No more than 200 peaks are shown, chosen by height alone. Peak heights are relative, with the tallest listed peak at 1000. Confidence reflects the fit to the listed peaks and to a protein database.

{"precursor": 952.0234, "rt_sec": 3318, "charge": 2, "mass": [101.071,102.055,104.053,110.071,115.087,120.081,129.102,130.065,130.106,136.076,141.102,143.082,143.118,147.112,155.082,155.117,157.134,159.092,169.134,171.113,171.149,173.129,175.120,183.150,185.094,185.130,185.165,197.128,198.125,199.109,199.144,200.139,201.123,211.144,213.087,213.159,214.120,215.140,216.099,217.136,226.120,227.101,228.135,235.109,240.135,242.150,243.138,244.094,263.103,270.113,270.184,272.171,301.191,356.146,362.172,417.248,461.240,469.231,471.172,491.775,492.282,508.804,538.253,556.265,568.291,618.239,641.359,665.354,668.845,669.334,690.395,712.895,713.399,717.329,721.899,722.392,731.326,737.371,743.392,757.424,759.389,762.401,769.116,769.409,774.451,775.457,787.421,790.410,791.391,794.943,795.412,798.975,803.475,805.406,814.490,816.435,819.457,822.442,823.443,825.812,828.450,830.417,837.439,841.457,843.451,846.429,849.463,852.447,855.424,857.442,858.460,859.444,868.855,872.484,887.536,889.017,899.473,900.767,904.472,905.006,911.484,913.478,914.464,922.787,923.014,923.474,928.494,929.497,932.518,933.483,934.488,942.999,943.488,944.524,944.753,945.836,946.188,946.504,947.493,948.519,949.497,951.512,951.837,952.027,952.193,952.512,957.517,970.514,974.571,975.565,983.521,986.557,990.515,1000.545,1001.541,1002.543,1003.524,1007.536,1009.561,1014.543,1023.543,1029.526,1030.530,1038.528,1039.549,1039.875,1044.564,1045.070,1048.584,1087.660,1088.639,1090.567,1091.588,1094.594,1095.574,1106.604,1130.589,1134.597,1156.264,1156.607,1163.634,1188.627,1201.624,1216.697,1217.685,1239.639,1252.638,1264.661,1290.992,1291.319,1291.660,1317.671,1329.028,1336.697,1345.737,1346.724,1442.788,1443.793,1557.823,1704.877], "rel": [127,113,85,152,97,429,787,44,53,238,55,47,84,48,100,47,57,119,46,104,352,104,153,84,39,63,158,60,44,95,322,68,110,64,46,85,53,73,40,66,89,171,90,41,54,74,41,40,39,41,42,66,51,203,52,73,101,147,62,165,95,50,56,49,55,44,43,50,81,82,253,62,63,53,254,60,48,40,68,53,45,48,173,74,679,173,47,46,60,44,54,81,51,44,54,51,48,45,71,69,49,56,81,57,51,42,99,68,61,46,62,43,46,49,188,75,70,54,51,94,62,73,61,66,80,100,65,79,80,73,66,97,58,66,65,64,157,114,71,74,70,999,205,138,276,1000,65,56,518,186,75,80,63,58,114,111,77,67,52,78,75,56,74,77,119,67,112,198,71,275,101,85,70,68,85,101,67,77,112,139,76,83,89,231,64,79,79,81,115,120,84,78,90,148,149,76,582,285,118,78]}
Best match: VVFDPEELSLPFLLER, 0.90
Share of listed intensity explained: 27%; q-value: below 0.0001; Organism: Akkermansia muciniphila
Fragment annotation: 102.055 immonium E, 120.081 immonium F, 171.149 a2, 175.120 y1, 199.144 b2, 356.146 internal-PEE, 362.172 internal-VFD, 417.248 y3, 461.240 b4, 469.231 internal-PEEL, 471.172 internal-DPEE, 556.265 internal-PEELS, 712.895 y12-H2O^2+, 713.399 y12-H2O^2+ isotope, 721.899 y12^2+, 757.424 y6-NH3, 774.451 y6, 775.457 y6 isotope, 887.536 y7, 942.999 precursor-H2O^2+, 974.571 y8, 975.565 y8 isotope, 1087.660 y9, 1216.697 y10, 1345.737 y11, 1442.788 y12, 1443.793 y12 isotope, 1557.823 y13, 1704.877 y14

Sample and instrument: Derived from Akkermansia muciniphila ATCC BAA-835. Conditions of this sample: strain: MucT (ATCC BAA-835); material: cells; medium: basal medium; treatment: vehicle control; time: 21 h. The proteins had been digested by trypsin. Instrument: Orbitrap Exploris 480 (fragmentation by HCD).